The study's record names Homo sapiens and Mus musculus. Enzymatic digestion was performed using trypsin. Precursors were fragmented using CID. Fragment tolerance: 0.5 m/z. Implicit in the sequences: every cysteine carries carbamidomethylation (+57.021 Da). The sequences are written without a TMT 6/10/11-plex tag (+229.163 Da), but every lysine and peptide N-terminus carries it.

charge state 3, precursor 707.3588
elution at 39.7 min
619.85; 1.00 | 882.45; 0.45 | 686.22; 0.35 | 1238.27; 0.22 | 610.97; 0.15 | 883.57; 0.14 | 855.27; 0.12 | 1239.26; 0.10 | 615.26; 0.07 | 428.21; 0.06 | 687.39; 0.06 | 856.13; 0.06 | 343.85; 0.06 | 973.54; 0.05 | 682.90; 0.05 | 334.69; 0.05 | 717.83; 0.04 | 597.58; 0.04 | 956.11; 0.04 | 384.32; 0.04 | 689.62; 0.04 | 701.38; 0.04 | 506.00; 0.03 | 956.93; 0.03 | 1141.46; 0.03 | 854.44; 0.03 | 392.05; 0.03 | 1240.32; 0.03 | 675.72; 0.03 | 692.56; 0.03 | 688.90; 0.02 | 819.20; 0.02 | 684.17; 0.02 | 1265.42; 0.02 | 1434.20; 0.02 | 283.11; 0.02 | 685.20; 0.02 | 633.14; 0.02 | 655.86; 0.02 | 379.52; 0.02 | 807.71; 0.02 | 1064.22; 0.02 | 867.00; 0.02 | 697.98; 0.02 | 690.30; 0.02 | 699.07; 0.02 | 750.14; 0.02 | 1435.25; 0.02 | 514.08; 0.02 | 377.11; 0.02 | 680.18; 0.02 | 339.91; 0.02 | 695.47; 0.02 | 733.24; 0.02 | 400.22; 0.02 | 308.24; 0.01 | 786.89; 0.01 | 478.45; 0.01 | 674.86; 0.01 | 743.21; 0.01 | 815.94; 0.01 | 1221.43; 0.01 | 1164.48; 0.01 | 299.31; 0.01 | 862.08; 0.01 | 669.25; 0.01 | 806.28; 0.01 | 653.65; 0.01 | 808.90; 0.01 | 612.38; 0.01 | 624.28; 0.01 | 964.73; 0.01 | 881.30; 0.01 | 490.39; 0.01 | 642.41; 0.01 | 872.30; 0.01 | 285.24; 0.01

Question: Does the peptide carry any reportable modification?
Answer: Modifications to report: none.

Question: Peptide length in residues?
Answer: It contains 18 residues.

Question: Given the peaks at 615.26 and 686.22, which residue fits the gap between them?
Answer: Difference 70.96, in line with alanine (A) (residue mass 71.04).

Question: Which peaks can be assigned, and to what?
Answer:
y4: 506.00
y7: 855.27
y7^2: 428.21
y8: 956.11
y10: 1141.46
y11: 1238.27
y11^2: 619.85
y13^2: 717.83
b4: 615.26
b5: 686.22
b7: 882.45
b11: 1265.42
b11^2: 633.14
b17^2: 973.54
a7: 854.44
y11-H2O^2 or y11-NH3^2: 610.97
parent-H2O^3: 701.38
b5 isotope: 687.39
y7 isotope: 856.13
b7 isotope: 883.57
y11 isotope: 1239.26

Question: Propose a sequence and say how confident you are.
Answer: AVNTAPVPGQTPHDESDR
Conf.: 99%
Other contenders: n/a

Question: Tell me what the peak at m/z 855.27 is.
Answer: The signal at m/z 855.27 is annotated y7: the last 7 residues (PHDESDR), charge 1+.

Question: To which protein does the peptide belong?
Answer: Synaptotagmin-7 (SYT7, O43581, Homo sapiens), residues 79 to 96; it is shared, with other genes numbering 1.